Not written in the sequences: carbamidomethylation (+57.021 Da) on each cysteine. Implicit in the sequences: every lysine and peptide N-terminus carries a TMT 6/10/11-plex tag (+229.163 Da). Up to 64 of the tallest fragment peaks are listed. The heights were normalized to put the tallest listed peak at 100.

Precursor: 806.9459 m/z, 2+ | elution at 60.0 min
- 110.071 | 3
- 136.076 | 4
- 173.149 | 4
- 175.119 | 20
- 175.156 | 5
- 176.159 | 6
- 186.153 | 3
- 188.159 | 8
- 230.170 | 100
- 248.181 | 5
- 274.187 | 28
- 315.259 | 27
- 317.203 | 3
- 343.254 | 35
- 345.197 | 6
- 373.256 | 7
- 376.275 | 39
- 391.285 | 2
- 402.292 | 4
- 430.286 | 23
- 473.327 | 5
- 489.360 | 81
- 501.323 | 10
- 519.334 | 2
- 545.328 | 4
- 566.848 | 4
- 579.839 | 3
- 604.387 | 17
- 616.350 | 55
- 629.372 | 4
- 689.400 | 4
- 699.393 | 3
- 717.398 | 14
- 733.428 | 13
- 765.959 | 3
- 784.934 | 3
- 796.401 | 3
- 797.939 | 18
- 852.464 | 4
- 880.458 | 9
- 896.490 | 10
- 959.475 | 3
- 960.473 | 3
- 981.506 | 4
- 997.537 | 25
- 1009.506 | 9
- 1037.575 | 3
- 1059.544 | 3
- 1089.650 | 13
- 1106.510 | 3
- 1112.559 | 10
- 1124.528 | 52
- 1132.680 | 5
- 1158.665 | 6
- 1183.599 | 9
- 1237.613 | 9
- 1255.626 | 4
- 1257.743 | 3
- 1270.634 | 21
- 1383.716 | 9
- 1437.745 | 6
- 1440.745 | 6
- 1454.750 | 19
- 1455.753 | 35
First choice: LSADTYEDLK
Confidence: high
Close rivals: none
Elemental formula: C66[13C]8H119N13[15N]2O24
Matched intensity: 72%
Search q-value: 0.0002
Order not fixed by the main ion series: none
Annotation: 136.076 (immonium Y); 230.170 (tag ion); 315.259 (a1); 343.254 (b1); 376.275 (y1); 402.292 (a2); 430.286 (b2); 473.327 (a3); 489.360 (y2); 501.323 (b3); 604.387 (y3); 616.350 (b4); 689.400 (a5); 699.393 (b5-H2O); 717.398 (b5); 733.428 (y4); 797.939 (precursor-H2O^2); 852.464 (a6); 880.458 (b6); 896.490 (y5); 981.506 (a7); 997.537 (y6); 1009.506 (b7); 1106.510 (b8-H2O); 1112.559 (y7); 1124.528 (b8); 1183.599 (y8); 1237.613 (b9); 1270.634 (y9)

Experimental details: Species listed for the study: Homo sapiens and Mus musculus. Sample details: method: TMT isobaric labelling, high pH reversed-phase fractionation, nanoLC-MS/MS DDA; fraction: fraction 10. Digestion enzyme: trypsin. These are HCD spectra.